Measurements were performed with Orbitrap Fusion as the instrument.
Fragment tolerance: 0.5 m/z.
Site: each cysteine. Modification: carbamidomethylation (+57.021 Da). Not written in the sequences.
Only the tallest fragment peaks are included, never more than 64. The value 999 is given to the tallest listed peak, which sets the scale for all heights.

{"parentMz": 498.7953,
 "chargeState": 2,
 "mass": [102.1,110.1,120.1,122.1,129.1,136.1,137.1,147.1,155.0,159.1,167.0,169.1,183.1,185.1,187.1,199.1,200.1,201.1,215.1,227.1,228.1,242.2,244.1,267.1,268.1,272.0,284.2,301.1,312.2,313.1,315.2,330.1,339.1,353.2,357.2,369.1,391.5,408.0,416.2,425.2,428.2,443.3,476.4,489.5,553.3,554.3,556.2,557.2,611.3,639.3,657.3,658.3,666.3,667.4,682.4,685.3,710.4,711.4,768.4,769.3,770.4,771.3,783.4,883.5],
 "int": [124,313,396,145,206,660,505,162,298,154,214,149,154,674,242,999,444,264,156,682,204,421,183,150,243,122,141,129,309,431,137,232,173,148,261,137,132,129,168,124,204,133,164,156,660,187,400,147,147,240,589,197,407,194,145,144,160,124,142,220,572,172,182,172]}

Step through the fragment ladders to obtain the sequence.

Charge 2+ and m/z 498.7953 put the neutral mass of the precursor at 995.576 Da.

Here is the y series, read from the C-terminus and starting from water plus a proton (19.018):
y? 155.0: +136.0 = a gap, not read here
y? 242.2: +87.2 = S
y? 357.2: +115.0 = D
y? 428.2: +71.0 = A
y? 556.2: +128.0 = possibly K/Q, or A + G (order not shown)
y? 657.3: +101.1 = T
y? 770.4: +113.1 = L/I
y? 883.5: +113.1 = L/I
From the last y ion to the intact peptide (MH+): 113.1 = L/I

These singly charged ions give only part of the sequence: LLLT<gap 128.0>ADS<gap 136.0>. Read L as L or I.

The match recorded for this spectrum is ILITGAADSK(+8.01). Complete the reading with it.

GA weighs 128.059, for the gap of 128.0.
K(+8.01) weighs 136.109, for the gap of 136.0.
Calculated mass 995.574 Da; observed 995.576 Da.

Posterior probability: 99%
Annotated peaks:
199.1	a2
227.1	b2
657.3	y7
770.4	y8
242.2	y2
556.2	y6
312.2	a3
155.0	y1
357.2	y3
639.3	y7-H2O
428.2	y4
658.3	y7 isotope
339.1	y3-H2O
883.5	y9
771.3	y8 isotope
557.2	y6 isotope